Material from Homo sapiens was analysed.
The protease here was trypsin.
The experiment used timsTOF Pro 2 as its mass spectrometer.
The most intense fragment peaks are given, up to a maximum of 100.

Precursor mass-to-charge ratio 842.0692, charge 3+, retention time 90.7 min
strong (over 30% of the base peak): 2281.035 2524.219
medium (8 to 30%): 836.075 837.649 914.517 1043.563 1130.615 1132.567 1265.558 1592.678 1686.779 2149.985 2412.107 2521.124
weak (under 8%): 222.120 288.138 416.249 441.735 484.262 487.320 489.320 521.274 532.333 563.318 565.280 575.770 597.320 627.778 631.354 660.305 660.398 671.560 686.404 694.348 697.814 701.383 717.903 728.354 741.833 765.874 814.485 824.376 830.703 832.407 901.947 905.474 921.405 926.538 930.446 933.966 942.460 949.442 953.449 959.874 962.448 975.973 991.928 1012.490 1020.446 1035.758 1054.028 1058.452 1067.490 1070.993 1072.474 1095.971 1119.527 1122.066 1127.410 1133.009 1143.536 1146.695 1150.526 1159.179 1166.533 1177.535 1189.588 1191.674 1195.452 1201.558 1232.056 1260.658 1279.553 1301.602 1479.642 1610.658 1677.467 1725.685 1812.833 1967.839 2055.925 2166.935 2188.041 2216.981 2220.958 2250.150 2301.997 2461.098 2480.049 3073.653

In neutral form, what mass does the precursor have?
By the relation M = (m/z − 1.00728) × 3, M is 2523.186 Da.

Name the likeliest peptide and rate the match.
IGGSKQDFESTDESEDIESLIPK (confidence 0.99)

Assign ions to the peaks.
575.770 [b11²⁺] | 686.404 [y6] | 697.814 [b13²⁺] | 836.075 [parent-H2O³⁺] | 914.517 [y8] | 962.448 [b9] | 1043.563 [y9] | 1130.615 [y10] | 1150.526 [b11] | 1177.535 [y21²⁺] | 1265.558 [b12] | 1592.678 [b15-H2O] | 1610.658 [b15] | 1725.685 [b16] | 1967.839 [b18] | 2281.035 [b21]

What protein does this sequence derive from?
Protein POF1B (POF1B, Q8WVV4), residues 282 to 304.

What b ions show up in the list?
b9, b11, b12, b13, b15, b16, b18 and b21.

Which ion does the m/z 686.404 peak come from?
The peak at m/z 686.404 is assigned to y6, which represents the last 6 residues (ESLIPK), charge 1+.

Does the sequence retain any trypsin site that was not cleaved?
Yes, 1: after K5.